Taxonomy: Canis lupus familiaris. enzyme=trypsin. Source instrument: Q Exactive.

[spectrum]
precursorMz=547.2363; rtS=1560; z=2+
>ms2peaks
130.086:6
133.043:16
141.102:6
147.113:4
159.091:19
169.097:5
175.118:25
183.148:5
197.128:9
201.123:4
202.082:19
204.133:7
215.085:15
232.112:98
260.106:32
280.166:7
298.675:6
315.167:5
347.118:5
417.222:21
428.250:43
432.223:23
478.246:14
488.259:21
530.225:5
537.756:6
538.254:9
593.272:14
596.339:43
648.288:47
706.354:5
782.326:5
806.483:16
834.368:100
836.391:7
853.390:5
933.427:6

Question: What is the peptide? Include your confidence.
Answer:
- C(cam)VWC(cam)AGQGR (secure)

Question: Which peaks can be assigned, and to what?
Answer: 133.043 -> a1; 159.091 -> imm. W; 175.118 -> y1; 232.112 -> a2; 260.106 -> b2; 347.118 -> WC(cam) internal; 417.222 -> y4; 488.259 -> y5; 648.288 -> y6; 834.368 -> y7; 933.427 -> y8

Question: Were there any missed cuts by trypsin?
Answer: None were missed.

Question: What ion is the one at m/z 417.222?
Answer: Identity of m/z 417.222: y4 - the last 4 residues (GQGR), charge 1+.

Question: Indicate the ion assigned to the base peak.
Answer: m/z 834.368 is labelled y7, which refers to the last 7 residues (WCAGQGR), charge 1+.

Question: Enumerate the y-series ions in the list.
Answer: y1, y4, y5, y6, y7 and y8.